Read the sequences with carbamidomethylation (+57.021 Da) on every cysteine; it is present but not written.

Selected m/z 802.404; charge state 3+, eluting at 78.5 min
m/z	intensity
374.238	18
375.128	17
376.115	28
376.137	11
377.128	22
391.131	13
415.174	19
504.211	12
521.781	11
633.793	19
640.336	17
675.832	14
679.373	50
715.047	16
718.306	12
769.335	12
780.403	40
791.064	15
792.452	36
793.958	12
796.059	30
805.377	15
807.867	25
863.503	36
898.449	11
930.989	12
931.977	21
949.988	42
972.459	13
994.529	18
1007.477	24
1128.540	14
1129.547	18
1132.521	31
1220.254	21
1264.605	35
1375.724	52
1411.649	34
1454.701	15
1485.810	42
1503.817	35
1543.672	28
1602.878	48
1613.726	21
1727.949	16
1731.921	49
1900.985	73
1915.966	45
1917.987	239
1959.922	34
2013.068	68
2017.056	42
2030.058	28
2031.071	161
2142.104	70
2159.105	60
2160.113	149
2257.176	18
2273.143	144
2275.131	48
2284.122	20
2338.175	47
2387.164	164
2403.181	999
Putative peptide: MNELGEEVKPHFMAIFSAVQK
Probability: 99%
Cleavages seen: 14 of 20; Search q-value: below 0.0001; Precursor neutral mass: 2404.190 Da; Residues the ladder does not order: M1-N2, P10-H11, F16-A18, V19-K21
Labelled peaks:
374.238	18	y3
375.128	17	b3
376.115	28	unassigned
376.137	11	unassigned
377.128	22	unassigned
391.131	13	unassigned
415.174	19	unassigned
504.211	12	unassigned
521.781	11	unassigned
633.793	19	unassigned
640.336	17	unassigned
675.832	14	unassigned
679.373	50	y6
715.047	16	unassigned
718.306	12	unassigned
769.335	12	unassigned
780.403	40	unassigned
791.064	15	unassigned
792.452	36	y7
793.958	12	unassigned
796.059	30	unassigned
805.377	15	unassigned
807.867	25	unassigned
863.503	36	y8
898.449	11	unassigned
930.989	12	y16++
931.977	21	unassigned
949.988	42	unassigned
972.459	13	b17-NH3++
994.529	18	y9
1007.477	24	b18-H2O++
1128.540	14	unassigned
1129.547	18	unassigned
1132.521	31	unassigned
1220.254	21	unassigned
1264.605	35	b11
1375.724	52	y12
1411.649	34	b12
1454.701	15	unassigned
1485.810	42	y13-H2O
1503.817	35	y13
1543.672	28	unassigned
1602.878	48	y14
1613.726	21	b14
1727.949	16	unassigned
1731.921	49	y15
1900.985	73	y17-NH3
1915.966	45	unassigned
1917.987	239	y17
1959.922	34	unassigned
2013.068	68	y18-H2O
2017.056	42	unassigned
2030.058	28	unassigned
2031.071	161	y18
2142.104	70	y19-H2O
2159.105	60	unassigned
2160.113	149	y19
2257.176	18	y20-NH3
2273.143	144	unassigned
2275.131	48	unassigned
2284.122	20	unassigned
2338.175	47	unassigned
2387.164	164	unassigned
2403.181	999	unassigned

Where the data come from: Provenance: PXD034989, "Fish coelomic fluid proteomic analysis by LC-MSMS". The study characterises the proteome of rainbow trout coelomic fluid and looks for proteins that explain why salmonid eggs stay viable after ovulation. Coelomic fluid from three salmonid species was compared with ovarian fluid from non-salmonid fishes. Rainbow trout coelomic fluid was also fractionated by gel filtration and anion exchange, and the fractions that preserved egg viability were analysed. The protease used was trypsin. The instrument used was timsTOF Pro.